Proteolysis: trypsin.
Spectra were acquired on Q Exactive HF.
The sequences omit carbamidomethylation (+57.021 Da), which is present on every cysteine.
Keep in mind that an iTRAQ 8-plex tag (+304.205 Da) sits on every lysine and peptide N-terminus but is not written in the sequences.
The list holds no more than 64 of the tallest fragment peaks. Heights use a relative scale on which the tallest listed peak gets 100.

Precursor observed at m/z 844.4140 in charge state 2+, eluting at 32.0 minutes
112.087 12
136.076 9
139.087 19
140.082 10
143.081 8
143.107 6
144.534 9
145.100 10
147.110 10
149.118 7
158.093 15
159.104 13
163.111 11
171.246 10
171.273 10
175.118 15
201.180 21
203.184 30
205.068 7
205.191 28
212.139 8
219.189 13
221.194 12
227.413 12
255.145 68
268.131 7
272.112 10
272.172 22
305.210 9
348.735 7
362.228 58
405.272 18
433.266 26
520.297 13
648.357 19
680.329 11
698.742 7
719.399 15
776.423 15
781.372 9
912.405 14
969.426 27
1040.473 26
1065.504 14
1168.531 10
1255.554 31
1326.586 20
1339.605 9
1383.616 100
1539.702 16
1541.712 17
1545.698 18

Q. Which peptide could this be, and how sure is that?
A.
  GASQAGMTGYGMPR	0.99

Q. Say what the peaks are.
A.
| m/z | ion |
|---|---|
| 112.087 | imm R-NH3 |
| 136.076 | imm Y |
| 158.093 | y1-NH3+ |
| 175.118 | y1+ |
| 255.145 | y2-NH3+ |
| 272.172 | y2+ |
| 305.210 | cleaved tag |
| 362.228 | b1+ |
| 405.272 | a2+ |
| 433.266 | b2+ |
| 520.297 | b3+ |
| 648.357 | b4+ |
| 680.329 | y6+ |
| 719.399 | b5+ |
| 776.423 | b6+ |
| 781.372 | y7+ |
| 912.405 | y8+ |
| 969.426 | y9+ |
| 1040.473 | y10+ |
| 1168.531 | y11+ |
| 1255.554 | y12+ |
| 1326.586 | y13+ |